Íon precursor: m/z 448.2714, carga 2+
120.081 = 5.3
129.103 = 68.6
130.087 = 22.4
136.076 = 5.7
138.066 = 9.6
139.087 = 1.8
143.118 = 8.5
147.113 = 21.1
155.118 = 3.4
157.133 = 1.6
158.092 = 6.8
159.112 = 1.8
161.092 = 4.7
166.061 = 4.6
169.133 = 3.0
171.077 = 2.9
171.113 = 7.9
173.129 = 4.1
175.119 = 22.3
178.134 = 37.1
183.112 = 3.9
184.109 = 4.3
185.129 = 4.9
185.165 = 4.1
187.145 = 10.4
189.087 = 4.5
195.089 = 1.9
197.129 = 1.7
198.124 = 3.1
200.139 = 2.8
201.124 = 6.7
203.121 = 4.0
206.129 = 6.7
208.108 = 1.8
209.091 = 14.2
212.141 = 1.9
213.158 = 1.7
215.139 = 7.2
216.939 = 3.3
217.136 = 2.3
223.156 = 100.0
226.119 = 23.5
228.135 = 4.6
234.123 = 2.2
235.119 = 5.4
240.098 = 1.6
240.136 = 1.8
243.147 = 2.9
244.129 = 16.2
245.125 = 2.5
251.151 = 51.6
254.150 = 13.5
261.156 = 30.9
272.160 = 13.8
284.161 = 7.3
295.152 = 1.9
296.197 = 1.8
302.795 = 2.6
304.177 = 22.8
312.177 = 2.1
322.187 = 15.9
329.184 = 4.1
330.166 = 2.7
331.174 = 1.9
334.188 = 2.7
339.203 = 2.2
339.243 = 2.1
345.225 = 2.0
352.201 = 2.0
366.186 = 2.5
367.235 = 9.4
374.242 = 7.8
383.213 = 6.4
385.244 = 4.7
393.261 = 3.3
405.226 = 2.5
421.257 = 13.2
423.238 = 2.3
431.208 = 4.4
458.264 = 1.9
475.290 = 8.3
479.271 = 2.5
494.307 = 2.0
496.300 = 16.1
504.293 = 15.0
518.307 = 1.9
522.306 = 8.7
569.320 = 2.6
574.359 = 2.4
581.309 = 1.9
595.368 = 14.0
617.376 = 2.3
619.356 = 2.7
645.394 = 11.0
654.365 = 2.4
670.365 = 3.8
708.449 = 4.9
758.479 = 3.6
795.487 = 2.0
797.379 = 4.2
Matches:
- HIAVTLNK	0.99
PTMs: none; Formula: C40H70N12O11; Calculated monoisotopic mass: 894.5287 Da; Bond coverage: 7 of 7; From protein: Signal sensing protein (PMI2841, B4EZ81); Position in protein: 192-199; Protein's organism: Proteus mirabilis; Precursor neutral mass: 894.528 Da
Ion assignments: 129.103 y1-H2O, 130.087 y1-NH3, 143.118 internal AV-CO, 147.113 y1, 157.133 internal IA-CO, 171.113 internal AV, 173.129 internal VT-CO, 183.112 internal VT-H2O, 185.129 internal IA, 187.145 internal TL-CO, 197.129 internal TL-H2O, 200.139 internal LN-CO, 201.124 internal VT, 215.139 internal TL, 223.156 a2, 228.135 internal LN, 243.147 y2-H2O, 244.129 y2-NH3, 251.151 b2, 254.150 internal AVT-H2O, 261.156 y2, 272.160 internal AVT, 304.177 b3-H2O, 322.187 b3, 329.184 internal TLN, 374.242 y3, 385.244 internal IAVT, 393.261 a4, 421.257 b4, 458.264 y4-NH3, 475.290 y4, 494.307 a5, 504.293 b5-H2O, 522.306 b5, 574.359 y5, 617.376 b6-H2O, 645.394 y6, 758.479 y7
Probably co-isolated: TSLVIAHR [z=2] - 175.119 y1, 189.087 b2, 312.177 y2, 496.300 y4, 595.368 y5, 708.449 y6, 795.487 y7

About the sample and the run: The study covers Candida albicans and Proteus mirabilis HI4320. Sample conditions: strain: HI4320; medium: KBM cell culture medium; treatment: none (unconditioned medium); time: 5 h. The enzyme used for digestion was trypsin. Instrument: Q Exactive HF.